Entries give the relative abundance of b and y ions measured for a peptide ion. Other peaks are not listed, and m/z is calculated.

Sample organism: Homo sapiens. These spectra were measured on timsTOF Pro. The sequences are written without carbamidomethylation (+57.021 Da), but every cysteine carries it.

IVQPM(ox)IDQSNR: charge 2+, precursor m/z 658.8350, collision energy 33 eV
341.218 100 b3
376.194 57 y3
504.252 64 y4
619.279 53 y5
732.363 54 y6
976.452 72 y8
1104.510 80 y9

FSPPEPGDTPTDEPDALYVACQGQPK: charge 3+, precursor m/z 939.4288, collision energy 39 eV
244.166 49 y2
372.224 48 y3
429.246 46 y4
525.755 65 y9²⁺
557.304 44 y5
558.256 36 b5
712.330 35 b7
717.335 73 y6
723.856 46 y13²⁺
788.372 79 y7
788.377 100 y14²⁺
827.357 61 b8
887.440 64 y8
928.405 52 b9
1050.504 25 y9
1130.015 57 y21²⁺
1163.588 13 y10
1241.532 28 b12
1370.575 24 b13

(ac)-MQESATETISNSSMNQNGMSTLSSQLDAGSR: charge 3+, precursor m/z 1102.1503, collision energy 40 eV
390.210 54 y4
431.159 46 b3
505.237 19 y5
518.192 67 b4
589.229 28 b5
611.307 83 y12²⁺
690.276 100 b6
819.319 50 b7
833.411 26 y8
920.367 70 b8
920.443 69 y9
948.931 53 y18²⁺
1033.527 53 y10
1092.984 65 y21²⁺
1120.483 27 b10
1134.575 20 y11
1136.500 89 y22²⁺
1394.130 67 y27²⁺